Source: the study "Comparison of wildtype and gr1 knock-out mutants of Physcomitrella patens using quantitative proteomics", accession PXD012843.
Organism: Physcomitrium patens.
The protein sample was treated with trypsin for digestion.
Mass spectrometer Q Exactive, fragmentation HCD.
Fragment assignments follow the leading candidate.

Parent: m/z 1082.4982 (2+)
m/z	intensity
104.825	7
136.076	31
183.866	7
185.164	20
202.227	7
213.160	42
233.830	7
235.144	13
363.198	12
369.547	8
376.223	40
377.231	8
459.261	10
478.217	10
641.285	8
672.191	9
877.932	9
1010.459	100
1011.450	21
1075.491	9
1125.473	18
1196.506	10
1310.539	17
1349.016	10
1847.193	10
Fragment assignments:
immonium Y 136.076
a2 185.164
b2 213.160
y3 363.198
b3 376.223
y4 478.217
y5 641.285
y9 1010.459
y10 1125.473
y11 1196.506
y12 1310.539
Putative IDs: {"VLYVTDYNADPSGQYDSTR": "99%"}
PTMs: none | Molecular formula: C94H138N24O35 | Precursor error: +2.9 ppm | Explained intensity: 70% | Bonds covered: 9 of 18 | From protein: Pectate lyase superfamily protein domain-containing protein (LOC112286379, A0A2K1K3Y9) | Residues: 91-109 | Taxon: Physcomitrium patens | Measured neutral mass: 2162.982 Da | Stretches of unproven order: V1-L2, V4-Y7, P11-Q14, S17-R19